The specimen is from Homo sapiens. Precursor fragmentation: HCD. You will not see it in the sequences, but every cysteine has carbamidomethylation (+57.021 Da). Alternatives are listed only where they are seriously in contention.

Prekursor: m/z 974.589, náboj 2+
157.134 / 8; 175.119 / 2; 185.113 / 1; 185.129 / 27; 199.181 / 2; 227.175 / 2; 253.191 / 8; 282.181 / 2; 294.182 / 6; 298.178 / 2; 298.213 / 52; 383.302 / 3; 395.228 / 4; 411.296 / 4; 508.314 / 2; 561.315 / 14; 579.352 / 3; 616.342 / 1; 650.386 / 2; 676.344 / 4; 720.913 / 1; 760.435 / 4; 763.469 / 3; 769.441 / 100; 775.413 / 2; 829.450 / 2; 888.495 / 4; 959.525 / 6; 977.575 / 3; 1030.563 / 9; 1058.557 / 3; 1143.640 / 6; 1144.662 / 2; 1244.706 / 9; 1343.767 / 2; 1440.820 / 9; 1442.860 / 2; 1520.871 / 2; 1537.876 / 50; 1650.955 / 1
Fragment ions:
| m/z | ion |
|---|---|
| 157.134 | a2+ |
| 175.119 | y1+ |
| 185.129 | b2+ |
| 199.181 | LL-CO internal |
| 227.175 | LL internal |
| 294.182 | PPV internal |
| 298.178 | PVT internal |
| 298.213 | b3+ |
| 383.302 | a4+ |
| 395.228 | PPVT internal |
| 411.296 | b4+ |
| 508.314 | PPVTL internal |
| 561.315 | y4+ |
| 579.352 | PPVTLA internal |
| 676.344 | y5+ |
| 720.913 | y13++ |
| 760.435 | y14-H2O++ |
| 769.441 | y14++ |
| 775.413 | y6+ |
| 888.495 | y7+ |
| 959.525 | y8+ |
| 1030.563 | y9+ |
| 1244.706 | y11+ |
| 1343.767 | y12+ |
| 1440.820 | y13+ |
| 1537.876 | y14+ |
| 1650.955 | y15+ |
Peptide call: ALLLPPVTLAALVDSWLR
Probability correct: 0.99
Formula: C93H154N22O23
Calculated mass: 1947.1557 Da
Share of listed intensity explained: 90%
Bonds covered: 13 of 17
Source protein: Nicotinate-nucleotide pyrophosphorylase [carboxylating] (QPRT, Q15274)
Location: 7-24
Taxon: Homo sapiens
Observed mass: 1947.163 Da